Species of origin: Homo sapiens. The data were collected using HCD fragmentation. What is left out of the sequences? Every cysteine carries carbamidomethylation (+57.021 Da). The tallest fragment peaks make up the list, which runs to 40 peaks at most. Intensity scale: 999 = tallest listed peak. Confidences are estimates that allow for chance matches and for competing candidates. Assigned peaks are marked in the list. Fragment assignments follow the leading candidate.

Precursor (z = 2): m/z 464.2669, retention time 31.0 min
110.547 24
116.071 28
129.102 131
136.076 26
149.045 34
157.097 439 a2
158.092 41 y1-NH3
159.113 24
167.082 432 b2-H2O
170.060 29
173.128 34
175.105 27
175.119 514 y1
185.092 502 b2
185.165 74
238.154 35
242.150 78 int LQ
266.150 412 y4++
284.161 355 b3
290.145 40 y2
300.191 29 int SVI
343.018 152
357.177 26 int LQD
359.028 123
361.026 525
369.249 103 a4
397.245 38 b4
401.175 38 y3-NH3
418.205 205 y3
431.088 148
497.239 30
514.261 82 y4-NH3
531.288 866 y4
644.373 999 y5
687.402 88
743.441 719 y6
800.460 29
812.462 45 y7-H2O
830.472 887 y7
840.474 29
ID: PSVILQDR [99%]
Mods: none | Elemental formula: C40H70N12O13 | Precursor mass error: +0.8 ppm | Share of listed intensity explained: 81% | Cleavages seen: 7 of 7 | Organism: Homo sapiens | Residues whose order the peaks leave open: none